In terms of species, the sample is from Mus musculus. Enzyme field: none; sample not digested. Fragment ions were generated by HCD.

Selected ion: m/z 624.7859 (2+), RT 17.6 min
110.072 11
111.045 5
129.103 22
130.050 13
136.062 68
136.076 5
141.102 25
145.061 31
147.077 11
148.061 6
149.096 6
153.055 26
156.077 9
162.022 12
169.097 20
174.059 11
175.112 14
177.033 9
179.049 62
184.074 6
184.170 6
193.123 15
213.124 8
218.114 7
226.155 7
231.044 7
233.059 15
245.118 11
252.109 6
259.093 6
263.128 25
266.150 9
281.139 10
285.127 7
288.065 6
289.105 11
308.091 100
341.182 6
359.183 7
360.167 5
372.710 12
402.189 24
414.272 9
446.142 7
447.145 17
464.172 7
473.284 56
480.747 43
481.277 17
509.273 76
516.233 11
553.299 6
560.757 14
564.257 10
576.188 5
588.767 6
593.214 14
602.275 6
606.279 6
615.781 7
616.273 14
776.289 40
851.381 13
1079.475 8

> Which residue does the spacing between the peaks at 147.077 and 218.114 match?
Here the gap is 71.037, a match for alanine (A) with its residue mass of 71.037.

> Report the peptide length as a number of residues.
It contains 10 residues.

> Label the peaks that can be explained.
147.077 → y1
218.114 → y2
473.284 → y4
372.710 → y6++
480.747 → y8++
174.059 → b1
776.289 → b6
516.233 → b8++
130.050 → y1-NH3
615.781 → precursor-H2O++
616.273 → precursor-NH3++

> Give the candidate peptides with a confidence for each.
{"(+42.01)-MDSERDVRAQ": 0.99}

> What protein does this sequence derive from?
UDP-N-acetylhexosamine pyrophosphorylase-like protein 1 (Uap1l1, Q3TW96), residues 1 to 10.

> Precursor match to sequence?
m/z calculated: 624.7855. Resulting error: +0.6 ppm.